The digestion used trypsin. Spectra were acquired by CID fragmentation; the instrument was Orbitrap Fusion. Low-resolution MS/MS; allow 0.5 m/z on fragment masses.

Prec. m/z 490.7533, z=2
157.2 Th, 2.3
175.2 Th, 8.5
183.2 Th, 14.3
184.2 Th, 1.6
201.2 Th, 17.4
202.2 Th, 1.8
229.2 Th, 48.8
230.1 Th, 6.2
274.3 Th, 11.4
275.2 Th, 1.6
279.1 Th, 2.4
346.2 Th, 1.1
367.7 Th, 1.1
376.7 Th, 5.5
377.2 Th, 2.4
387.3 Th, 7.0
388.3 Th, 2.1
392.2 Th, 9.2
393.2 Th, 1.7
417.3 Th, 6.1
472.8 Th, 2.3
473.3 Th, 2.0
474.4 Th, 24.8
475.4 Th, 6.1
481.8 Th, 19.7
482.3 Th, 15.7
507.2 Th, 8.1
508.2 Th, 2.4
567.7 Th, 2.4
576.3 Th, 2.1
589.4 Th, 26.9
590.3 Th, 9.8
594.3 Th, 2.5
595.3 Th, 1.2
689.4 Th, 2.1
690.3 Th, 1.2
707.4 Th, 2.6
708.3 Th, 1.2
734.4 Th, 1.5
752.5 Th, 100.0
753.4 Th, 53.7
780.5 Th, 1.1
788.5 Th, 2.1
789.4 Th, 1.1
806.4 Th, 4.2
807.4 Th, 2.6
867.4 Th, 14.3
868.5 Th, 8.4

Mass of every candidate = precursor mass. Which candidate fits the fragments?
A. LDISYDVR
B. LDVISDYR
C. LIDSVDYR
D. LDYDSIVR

D, which is LDYDSIVR.

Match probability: 0.99
Peak identities: {"y1-H2O": 157.2, "y1": 175.2, "a2": 201.2, "b2": 229.2, "y2": 274.3, "y6++": 376.7, "y3": 387.3, "y3 iso1": 388.3, "b3": 392.2, "b3 iso1": 393.2, "y4": 474.4, "y4 iso1": 475.4, "precursor-H2O++": 481.8, "b4": 507.2, "b4 iso1": 508.2, "b5-H2O": 576.3, "y5": 589.4, "y5 iso1": 590.3, "b5": 594.3, "b5 iso1": 595.3, "b6-H2O": 689.4, "b6-H2O iso1": 690.3, "b6": 707.4, "b6 iso1": 708.3, "y6-H2O": 734.4, "y6": 752.5, "y6 iso1": 753.4, "b7-H2O": 788.5, "b7-H2O iso1": 789.4, "b7": 806.4, "b7 iso1": 807.4, "y7": 867.4, "y7 iso1": 868.5}